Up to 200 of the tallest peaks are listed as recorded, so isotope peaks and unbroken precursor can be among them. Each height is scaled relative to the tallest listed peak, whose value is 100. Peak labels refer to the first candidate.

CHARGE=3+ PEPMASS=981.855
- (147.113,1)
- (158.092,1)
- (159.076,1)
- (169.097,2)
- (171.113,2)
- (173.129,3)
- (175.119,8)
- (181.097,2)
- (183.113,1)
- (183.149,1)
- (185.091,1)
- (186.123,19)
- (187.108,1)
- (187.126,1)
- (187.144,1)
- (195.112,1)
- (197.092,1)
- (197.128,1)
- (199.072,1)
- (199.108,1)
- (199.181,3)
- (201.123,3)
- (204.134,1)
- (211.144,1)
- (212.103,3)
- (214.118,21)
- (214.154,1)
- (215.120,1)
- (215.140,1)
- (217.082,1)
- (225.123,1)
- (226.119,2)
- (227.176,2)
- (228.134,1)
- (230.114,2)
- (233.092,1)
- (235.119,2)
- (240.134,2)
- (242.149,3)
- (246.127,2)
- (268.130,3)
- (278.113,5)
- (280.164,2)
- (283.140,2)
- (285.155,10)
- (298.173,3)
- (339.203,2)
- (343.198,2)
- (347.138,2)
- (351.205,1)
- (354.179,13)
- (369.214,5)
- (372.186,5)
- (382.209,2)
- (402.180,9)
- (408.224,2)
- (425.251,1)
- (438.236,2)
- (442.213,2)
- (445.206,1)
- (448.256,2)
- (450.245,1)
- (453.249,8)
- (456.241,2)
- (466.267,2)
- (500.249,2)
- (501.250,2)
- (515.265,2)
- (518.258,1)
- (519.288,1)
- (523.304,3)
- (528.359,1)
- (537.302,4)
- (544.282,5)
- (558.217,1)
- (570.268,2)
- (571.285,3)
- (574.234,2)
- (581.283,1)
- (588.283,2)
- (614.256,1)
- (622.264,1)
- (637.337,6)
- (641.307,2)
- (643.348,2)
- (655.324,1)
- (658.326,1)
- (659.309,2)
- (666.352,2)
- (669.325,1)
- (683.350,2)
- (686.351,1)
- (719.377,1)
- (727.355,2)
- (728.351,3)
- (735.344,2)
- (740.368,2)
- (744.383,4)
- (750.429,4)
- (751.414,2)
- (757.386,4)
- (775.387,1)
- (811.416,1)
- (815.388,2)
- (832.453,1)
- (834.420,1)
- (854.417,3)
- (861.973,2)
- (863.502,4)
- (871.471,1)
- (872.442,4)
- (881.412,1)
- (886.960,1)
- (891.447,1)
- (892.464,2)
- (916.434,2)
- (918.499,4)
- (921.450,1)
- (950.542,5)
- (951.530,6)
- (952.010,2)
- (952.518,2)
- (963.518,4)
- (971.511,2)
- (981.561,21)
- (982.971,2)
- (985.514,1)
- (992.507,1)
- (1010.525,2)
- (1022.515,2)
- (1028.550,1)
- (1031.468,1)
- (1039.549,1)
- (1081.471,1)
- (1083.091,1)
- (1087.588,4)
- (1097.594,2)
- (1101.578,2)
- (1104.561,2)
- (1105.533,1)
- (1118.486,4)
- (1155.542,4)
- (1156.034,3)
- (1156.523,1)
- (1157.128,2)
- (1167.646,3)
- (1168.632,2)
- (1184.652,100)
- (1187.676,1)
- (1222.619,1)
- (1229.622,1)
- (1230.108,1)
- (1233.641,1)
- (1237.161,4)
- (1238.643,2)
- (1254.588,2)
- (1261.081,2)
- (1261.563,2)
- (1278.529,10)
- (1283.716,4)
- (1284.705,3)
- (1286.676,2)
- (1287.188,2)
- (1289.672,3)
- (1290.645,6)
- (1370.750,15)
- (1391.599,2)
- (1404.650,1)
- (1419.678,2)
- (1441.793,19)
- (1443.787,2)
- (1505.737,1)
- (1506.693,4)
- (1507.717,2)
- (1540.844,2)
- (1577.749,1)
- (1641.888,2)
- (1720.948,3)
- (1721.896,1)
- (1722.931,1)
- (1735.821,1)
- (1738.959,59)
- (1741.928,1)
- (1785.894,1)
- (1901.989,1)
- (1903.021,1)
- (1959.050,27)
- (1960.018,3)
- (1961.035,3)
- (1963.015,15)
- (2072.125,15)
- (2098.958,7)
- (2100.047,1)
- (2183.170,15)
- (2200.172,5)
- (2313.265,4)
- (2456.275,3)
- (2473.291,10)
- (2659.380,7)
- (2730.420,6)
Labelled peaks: y1 at 175.119, y3 at 466.267, y4 at 523.304, y5 at 637.337, y6 at 750.429, y7 at 863.502, y8 at 950.542, y9 at 1087.588, y10 at 1184.652, y11 at 1283.716, y12 at 1370.750, y13 at 1441.793, y14 at 1540.844, y15 at 1641.888, y16 at 1738.959, y17 at 1901.989, y17++ at 951.530, y18 at 1959.050, y19 at 2072.125, y20 at 2200.172, y21 at 2313.265, y21++ at 1157.128, y22 at 2473.291, y22++ at 1237.161, y23++ at 1286.676, y24 at 2659.380, y25 at 2730.420, b2 at 214.118, b3 at 285.155, b4 at 372.186, b7 at 744.383, b8 at 872.442, b9 at 985.514, y1-NH3 at 158.092, y10-NH3 at 1167.646, y16-H2O at 1720.948, y16-NH3 at 1721.896, y18-NH3++ at 971.511, y20-NH3 at 2183.170, y22-NH3 at 2456.275, b2-NH3 at 197.092, b3-NH3 at 268.130, b4-H2O at 354.179, b5-H2O at 453.249, b6-NH3 at 614.256, b7-NH3 at 727.355, b8-H2O at 854.417, a2 at 186.123, int. AS at 159.076, int. SV-H2O at 169.097, int. VA at 171.113, int. TV-CO at 173.129, int. PT-H2O at 181.097, int. TV-H2O at 183.113, int. SV at 187.108, int. VP at 197.128, int. PT at 199.108, int. II-CO at 199.181, int. TV at 201.123, int. LQ-CO at 214.154, int. II at 227.176, int. IN at 228.134, int. PH at 235.119, int. LQ at 242.149, int. PTV-H2O at 280.164, int. PTV at 298.173, int. SVC(+57.02) at 347.138, int. PTVA at 369.214, int. C(+57.02)LQ at 402.180, int. PTVAS at 456.241, int. VC(+57.02)LQ at 501.250, int. C(+57.02)LQI at 515.265, a2 isotope at 187.126, b2 isotope at 215.120, y23++ isotope at 1287.188
Best candidate: NVASVC(+57.02)LQIGYPTVASVPHSIINGYKR
Estimated confidence: high
Competing matches: -
Modified residues: carbamidomethylation on C6 | Molecular formula: C131H211N37O38S | Calculated monoisotopic mass: 2942.5436 Da | Backbone bonds with an ion: 24 of 26 | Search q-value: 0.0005 | Precursor neutral mass: 2942.543 Da

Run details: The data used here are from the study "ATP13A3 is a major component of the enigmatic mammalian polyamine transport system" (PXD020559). Biological source: Cricetulus griseus. Recorded for this sample: strain: CHO cells; material: cells; extract: membrane fraction. Proteins were digested with trypsin. Which instrument? Q Exactive HF. The peak lists were processed by MaxQuant, which moves fragments of known charge to their 1+ m/z.